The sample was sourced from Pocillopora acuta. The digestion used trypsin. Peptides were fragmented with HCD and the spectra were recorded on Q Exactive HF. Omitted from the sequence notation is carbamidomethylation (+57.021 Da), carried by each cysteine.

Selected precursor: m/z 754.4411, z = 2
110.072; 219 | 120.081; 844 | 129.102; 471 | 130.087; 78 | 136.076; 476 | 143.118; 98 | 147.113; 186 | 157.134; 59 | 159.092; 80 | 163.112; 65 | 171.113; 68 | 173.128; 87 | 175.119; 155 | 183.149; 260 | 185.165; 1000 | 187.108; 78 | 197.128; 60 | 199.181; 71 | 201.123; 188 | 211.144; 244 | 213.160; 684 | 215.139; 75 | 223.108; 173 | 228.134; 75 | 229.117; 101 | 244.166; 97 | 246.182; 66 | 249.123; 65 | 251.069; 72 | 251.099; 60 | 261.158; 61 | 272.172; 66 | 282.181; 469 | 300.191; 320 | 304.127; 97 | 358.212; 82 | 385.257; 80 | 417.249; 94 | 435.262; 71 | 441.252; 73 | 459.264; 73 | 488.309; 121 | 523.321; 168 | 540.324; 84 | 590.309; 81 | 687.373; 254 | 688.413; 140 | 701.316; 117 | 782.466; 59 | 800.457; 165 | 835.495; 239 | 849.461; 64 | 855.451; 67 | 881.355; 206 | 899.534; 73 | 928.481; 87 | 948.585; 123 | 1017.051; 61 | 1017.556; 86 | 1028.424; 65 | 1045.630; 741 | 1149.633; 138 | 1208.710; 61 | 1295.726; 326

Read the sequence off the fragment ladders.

For precursor m/z 754.4411 and charge 2+: neutral mass 1506.868 Da.

y-ion ladder, read starting at the C-terminus, from H2O plus a proton (19.018):
y1 147.113: +128.095 = K
y2 246.182: +99.069 = V
y4 488.309: +242.127 = a gap, perhaps E + L/I, or K + N
y? 835.495: +347.186 = an unresolved gap
y? 948.585: +113.090 = L/I
y? 1045.630: +97.045 = P
y? 1295.726: +250.096 = a gap, perhaps S + Y
Spacing between the final y ion and MH+: 212.15 = a gap, perhaps L/I + V

The b ions, taken from the N-terminus, build up from a proton (1.007):
b2 213.160: +212.153 = a gap, perhaps L/I + V
b3 300.191: +87.031 = S
b? 1149.633: +849.442 = an unresolved gap
MH+ less water exceeds the last b ion by 340.23, corresponding to an unresolved gap

The complement of y 1045.630 lies 163.06 from b 300.191: Y
The complement of y 488.309 lies 129.06 from b 1149.633: E
The complement of y 246.182 lies 113.07 from b 1149.633: L/I

What the steps support is <212.153>SYPL<347.186>ELVK; they leave the rest open. Read L as L or I.

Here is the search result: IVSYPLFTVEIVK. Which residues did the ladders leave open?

IV accounts for the 212.153 gap (calc. 212.152).
FTV accounts for the 347.186 gap (calc. 347.185).
The whole peptide comes to 1506.870 Da, against 1506.868 measured.

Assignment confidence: near certain, 99%
What each peak is:
185.17,a2
120.08,imm F
1045.63,y9
213.16,b2
136.08,imm Y
129.10,y1-H2O
282.18,b3-H2O
1295.73,y11
300.19,b3
183.15,internal-PL-CO
687.37,internal-PLFTVE
211.14,internal-PL
835.50,y7
201.12,internal-TV
147.11,y1
523.32,y9^2
1149.63,b10
948.59,y8
488.31,y4
229.12,internal-VE
173.13,internal-TV-CO
358.21,internal-PLF
130.09,y1-NH3
187.11,internal-VS
459.26,internal-PLFT
246.18,y2
249.12,internal-FT
261.16,internal-LF